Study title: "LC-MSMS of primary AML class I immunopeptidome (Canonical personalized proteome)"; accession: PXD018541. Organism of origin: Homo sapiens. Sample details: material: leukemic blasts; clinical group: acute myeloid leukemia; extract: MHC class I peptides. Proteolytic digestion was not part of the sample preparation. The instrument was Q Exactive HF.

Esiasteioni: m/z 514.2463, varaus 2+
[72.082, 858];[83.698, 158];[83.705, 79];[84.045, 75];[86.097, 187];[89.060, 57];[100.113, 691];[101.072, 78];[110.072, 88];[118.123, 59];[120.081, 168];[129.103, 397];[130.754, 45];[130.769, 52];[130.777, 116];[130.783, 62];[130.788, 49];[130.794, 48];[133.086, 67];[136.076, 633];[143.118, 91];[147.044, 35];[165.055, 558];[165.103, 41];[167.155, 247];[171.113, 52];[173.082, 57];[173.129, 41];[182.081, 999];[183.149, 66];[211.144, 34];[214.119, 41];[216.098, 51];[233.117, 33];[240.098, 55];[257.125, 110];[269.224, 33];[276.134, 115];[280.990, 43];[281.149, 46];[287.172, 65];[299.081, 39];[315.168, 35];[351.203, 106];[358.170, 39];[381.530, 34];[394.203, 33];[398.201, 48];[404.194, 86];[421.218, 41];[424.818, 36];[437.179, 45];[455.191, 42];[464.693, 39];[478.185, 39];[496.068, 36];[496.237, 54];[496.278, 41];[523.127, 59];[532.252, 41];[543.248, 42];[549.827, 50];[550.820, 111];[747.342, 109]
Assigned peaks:
  182.081 y1 +Y
  281.149 y2 +V
  496.237 y5 +TGG
  276.134 b2 +FQ
  404.194 b3 +Q
  532.252 b4 +Q
  747.342 b7 +TGG
  214.119 internal GGV
  216.098 internal TGG
  315.168 internal TGGV
  358.170 internal QQT
  72.082 imm V
  84.045 imm Q-NH3
  101.072 imm Q
  120.081 imm F
  136.076 imm Y
Hits: {"FQQQTGGVY": "confident"}
Mass error: +1.0 ppm | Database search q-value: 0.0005 | Measured neutral mass: 1026.478 Da